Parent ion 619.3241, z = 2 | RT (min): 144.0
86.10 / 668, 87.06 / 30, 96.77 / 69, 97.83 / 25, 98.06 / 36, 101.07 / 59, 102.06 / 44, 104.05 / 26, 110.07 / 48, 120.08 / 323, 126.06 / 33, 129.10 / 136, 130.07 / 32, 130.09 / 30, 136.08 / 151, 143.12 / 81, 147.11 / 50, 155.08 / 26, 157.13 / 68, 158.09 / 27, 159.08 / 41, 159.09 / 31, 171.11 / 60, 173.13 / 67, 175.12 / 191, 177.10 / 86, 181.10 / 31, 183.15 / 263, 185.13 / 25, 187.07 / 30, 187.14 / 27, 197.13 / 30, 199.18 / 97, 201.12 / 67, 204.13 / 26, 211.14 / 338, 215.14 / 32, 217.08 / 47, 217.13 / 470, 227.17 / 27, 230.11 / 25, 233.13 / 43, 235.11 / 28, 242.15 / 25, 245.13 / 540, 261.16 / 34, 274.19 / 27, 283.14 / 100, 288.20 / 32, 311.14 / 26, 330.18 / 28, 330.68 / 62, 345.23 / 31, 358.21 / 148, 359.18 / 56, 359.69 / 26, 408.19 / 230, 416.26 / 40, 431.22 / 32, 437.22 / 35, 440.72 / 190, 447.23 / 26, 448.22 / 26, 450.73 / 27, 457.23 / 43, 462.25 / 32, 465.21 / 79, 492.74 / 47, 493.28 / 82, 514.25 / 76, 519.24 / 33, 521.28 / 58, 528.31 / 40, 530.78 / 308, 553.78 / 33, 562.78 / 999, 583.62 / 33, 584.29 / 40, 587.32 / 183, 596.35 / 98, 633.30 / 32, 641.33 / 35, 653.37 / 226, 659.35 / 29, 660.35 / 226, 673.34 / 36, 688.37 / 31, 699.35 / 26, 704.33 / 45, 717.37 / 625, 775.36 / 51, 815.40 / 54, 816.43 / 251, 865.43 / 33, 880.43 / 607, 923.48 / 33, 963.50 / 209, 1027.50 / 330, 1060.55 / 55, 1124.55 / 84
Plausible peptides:
* IPFYGPM[+15.9949]AAVR	secure
Molecular formula: C58H88N14O14S
Calculated mass: 1236.6325 Da
Matched intensity: 77%
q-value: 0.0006
Observed mass: 1236.634 Da
Residues the ladder does not order: P6-M7
Explained peaks:
562.78,y10^2
86.10,immonium L/I
717.37,y7
880.43,y8
245.13,PF internal
217.13,PF-28 internal
211.14,b2
1027.50,y9
120.08,immonium F
530.78,y10-64^2
183.15,a2
816.43,y8-64
408.19,PFY internal
660.35,y6
653.37,y7-64
963.50,y9-64
175.12,y1
440.72,y8^2
587.32,parent-64^2
136.08,immonium Y
358.21,b3
283.14,FY-28 internal
596.35,y6-64
1124.55,y10
143.12,AV-28 internal
465.21,PFYG internal
514.25,y9^2
330.68,y6^2
171.11,AV internal
359.18,y7^2
1060.55,y10-64
416.26,y4
345.23,y3
274.19,y2
158.09,y1-17
104.05,immonium M
311.14,FY internal
155.08,GP internal
242.15,AAV internal

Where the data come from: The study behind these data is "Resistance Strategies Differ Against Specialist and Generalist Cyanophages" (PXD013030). Recorded for this sample: organism: Synechococcus; treatment: cyanophage infection. Proteins were digested with trypsin. Setup: Q Exactive, HCD.